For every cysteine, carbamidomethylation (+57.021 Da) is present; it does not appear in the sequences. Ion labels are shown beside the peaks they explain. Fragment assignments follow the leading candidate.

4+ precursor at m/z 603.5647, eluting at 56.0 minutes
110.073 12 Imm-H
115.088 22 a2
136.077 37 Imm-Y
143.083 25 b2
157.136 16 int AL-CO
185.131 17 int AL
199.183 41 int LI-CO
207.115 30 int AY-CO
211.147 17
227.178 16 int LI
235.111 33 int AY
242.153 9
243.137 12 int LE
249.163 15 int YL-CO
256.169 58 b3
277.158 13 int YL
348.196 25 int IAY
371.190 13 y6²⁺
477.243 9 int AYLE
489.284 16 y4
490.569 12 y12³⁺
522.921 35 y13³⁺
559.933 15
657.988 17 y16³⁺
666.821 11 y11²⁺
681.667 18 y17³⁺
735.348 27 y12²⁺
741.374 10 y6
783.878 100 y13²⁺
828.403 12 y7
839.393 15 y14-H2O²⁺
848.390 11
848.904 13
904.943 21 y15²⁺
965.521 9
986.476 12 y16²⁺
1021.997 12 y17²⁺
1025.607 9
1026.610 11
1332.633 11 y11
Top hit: AALIAYLEPHFDELSHDSQVR, 0.99
PTMs: none; Formula: C108H163N29O34; Theoretical neutral mass: 2410.1917 Da; Mass error: +15.7 ppm; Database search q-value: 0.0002; Protein match: Histidine--tRNA ligase (hisS, A0AAW9JWI3); Position in protein: 179-199

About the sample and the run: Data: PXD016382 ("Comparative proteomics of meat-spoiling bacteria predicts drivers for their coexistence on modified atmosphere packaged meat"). Experimental condition: material: bacterial cells; medium: meat simulation medium; time: exponential growth phase. Enzyme used for proteolysis: trypsin. MS instrument: Q Exactive HF-X | fragmentation: HCD.